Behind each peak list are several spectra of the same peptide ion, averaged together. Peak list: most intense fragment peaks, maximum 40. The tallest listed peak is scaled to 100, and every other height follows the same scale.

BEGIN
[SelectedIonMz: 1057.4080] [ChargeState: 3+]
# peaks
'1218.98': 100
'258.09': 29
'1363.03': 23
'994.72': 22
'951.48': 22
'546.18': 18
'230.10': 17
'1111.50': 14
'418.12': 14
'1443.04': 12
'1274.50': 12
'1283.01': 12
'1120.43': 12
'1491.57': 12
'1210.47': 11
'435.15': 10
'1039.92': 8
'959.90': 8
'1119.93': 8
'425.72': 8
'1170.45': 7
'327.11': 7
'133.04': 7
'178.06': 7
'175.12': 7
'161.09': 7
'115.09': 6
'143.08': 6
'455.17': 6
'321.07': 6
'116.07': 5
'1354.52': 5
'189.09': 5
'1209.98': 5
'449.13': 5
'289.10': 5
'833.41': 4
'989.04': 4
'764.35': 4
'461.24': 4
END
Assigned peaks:
175.12 → y1 +R
425.72 → y6 2+
461.24 → y7 2+ +A
764.35 → y13 2+
959.90 → y17 2+
1039.92 → y18 2+ +C[Carbamidomethyl]
1119.93 → y19 2+ +C[Carbamidomethyl]
1170.45 → y20 2+ +T
1218.98 → y21 2+ +P
1283.01 → y22 2+ +Q
1363.03 → y23 2+ +C[Carbamidomethyl]
1443.04 → y24 2+ +C[Carbamidomethyl]
1491.57 → y25 2+ +P
994.72 → y25 3+
189.09 → b2 +ST
833.41 → y6-NH3
1209.98 → y21-H2O 2+
1210.47 → y21-NH3 2+
1274.50 → y22-NH3 2+
1354.52 → y23-NH3 2+
161.09 → a2
230.10 → int(PC[Carbamidomethyl]-CO)
258.09 → int(PC[Carbamidomethyl])
289.10 → int(C[Carbamidomethyl]Q)
321.07 → int(C[Carbamidomethyl]C[Carbamidomethyl])
418.12 → int(PC[Carbamidomethyl]C[Carbamidomethyl])
449.13 → int(C[Carbamidomethyl]C[Carbamidomethyl]Q)
546.18 → int(PC[Carbamidomethyl]C[Carbamidomethyl]Q)
133.04 → immonium C(cam)
1120.43 → y19 2+ 13C
Top candidate: STPC[Carbamidomethyl]C[Carbamidomethyl]QPTC[Carbamidomethyl]C[Carbamidomethyl]GSSC[Carbamidomethyl]GQSSSC[Carbamidomethyl]APVYC[Carbamidomethyl]RR
ID confidence: 99%
Modified residues: carbamidomethylation on C4, carbamidomethylation on C5, carbamidomethylation on C9, carbamidomethylation on C10, carbamidomethylation on C14, carbamidomethylation on C20 and carbamidomethylation on C25
Molecular formula: C119H192N42O46S7
Calculated mass: 3169.2021 Da
Order not fixed by the main ion series: S1-T2, G11-C14, G15-C20, P22-R26

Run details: Sample species: Homo sapiens. Fragmentation mode: HCD.